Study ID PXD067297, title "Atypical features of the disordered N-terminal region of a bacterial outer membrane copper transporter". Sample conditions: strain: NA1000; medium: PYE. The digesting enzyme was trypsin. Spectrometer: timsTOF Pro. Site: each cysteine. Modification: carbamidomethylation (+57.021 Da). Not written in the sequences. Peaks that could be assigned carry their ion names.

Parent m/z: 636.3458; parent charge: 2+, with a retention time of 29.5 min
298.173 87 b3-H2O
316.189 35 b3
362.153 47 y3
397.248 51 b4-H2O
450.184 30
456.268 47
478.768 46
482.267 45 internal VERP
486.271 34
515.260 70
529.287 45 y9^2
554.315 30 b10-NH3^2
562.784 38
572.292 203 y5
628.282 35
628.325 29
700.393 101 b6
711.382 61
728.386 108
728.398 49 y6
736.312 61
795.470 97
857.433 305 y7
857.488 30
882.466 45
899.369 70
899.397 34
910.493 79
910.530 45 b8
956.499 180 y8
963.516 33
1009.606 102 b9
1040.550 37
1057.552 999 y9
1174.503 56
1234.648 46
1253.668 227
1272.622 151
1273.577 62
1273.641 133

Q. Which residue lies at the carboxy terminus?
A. E (glutamate).

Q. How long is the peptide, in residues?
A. 11 amino acid residues.

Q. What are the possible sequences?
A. TITVERPLVDE, very strong

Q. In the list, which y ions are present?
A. y3, y5, y6, y7, y8 and y9.